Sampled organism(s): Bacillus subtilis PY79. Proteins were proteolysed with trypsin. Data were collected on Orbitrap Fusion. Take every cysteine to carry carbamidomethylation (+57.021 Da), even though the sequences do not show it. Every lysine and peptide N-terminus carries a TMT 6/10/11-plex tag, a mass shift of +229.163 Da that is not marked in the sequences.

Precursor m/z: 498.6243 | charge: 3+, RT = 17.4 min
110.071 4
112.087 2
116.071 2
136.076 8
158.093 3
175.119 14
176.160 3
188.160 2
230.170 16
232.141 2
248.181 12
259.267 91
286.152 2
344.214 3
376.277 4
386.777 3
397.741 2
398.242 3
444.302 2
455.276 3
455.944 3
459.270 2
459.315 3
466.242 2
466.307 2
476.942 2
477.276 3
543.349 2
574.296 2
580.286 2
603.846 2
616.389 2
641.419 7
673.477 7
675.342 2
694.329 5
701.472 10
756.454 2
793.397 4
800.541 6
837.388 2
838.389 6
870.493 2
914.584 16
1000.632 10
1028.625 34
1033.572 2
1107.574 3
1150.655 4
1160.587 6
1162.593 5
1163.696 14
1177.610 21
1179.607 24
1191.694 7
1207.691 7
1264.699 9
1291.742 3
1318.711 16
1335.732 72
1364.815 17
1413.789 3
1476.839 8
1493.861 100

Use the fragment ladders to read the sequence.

For precursor m/z 498.6243 and charge 3+: neutral mass 1492.851 Da.

Series: y; read from: C-terminus; start: water plus a proton (19.018):
y1 175.119: +156.101 = R
y3 466.242: +291.123 = a gap, perhaps Q + Y
y4 580.286: +114.044 = N
y5 694.329: +114.043 = N
y6 793.397: +99.068 = V
y7 1150.655: +357.258 = K(+229.16)
What is left from the last y ion to MH+: 343.20 = N with the terminal +229.16

b series, reading in from the N-terminus, initial value a proton (1.007):
b1 344.214: +343.207 = N with the terminal +229.16
b2 701.472: +357.258 = K(+229.16)
b3 800.541: +99.069 = V
b4 914.584: +114.043 = N
b5 1028.625: +114.041 = N
b6 1191.694: +163.069 = Y
From the last b ion to the whole peptide (MH+, less water): 284.15 = a gap, perhaps Q + R

Joining the ladders at b 1191.694 and y 175.119: 128.05 = Q

The sequence assigned to this spectrum is NKVNNYQR, and its computed mass is 1492.852 Da.

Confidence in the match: almost certain
Fragment assignments: {"112.087": "R-NH3 immonium", "136.076": "Y immonium", "158.093": "y1-NH3", "175.119": "y1", "230.170": "tag ion", "286.152": "y2-NH3", "344.214": "b1", "466.242": "y3", "580.286": "y4", "673.477": "a2", "694.329": "y5", "701.472": "b2", "793.397": "y6", "800.541": "b3", "914.584": "b4", "1000.632": "a5", "1028.625": "b5", "1150.655": "y7", "1163.696": "a6", "1191.694": "b6", "1493.861": "precursor"}